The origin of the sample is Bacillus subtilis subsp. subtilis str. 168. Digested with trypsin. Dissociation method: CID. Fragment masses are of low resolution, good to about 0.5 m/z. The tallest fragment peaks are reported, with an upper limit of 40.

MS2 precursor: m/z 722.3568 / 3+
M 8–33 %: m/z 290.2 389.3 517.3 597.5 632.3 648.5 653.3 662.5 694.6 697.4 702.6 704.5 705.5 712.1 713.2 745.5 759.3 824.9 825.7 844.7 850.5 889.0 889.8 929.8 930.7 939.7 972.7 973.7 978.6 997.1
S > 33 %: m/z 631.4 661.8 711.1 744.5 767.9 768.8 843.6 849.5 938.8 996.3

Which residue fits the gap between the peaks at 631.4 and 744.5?
A gap of 113.1 fits leucine or isoleucine (L/I), residue mass 113.1.

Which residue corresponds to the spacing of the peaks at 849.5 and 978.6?
They sit 129.1 apart, and that matches glutamate (E) (residue mass 129.0).

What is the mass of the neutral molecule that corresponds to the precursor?
2164.049 Da, from (m/z − 1.00728) × 3.

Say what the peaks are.
m/z 290.2: y2
m/z 389.3: y3
m/z 517.3: y4
m/z 597.5: b11 2+
m/z 631.4: y5
m/z 632.3: y5 iso1
m/z 661.8: b12 2+
m/z 702.6: b13-H2O 2+
m/z 711.1: b13 2+
m/z 744.5: y6
m/z 745.5: y6 iso1
m/z 767.9: b14 2+
m/z 824.9: b15 2+
m/z 843.6: y7
m/z 844.7: y7 iso1
m/z 849.5: b8
m/z 850.5: b8 iso1
m/z 889.0: b16 2+
m/z 938.8: b17 2+
m/z 972.7: y8
m/z 973.7: y8 iso1
m/z 978.6: b9
m/z 996.3: b18 2+

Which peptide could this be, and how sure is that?
AMAKQYGVESQEVLNQVDR
Posterior probability: 99%

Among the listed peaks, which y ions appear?
y2, y3, y4, y5, y6, y7 and y8.

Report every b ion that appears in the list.
b8, b9, b11, b12, b13, b14, b15, b16, b17 and b18.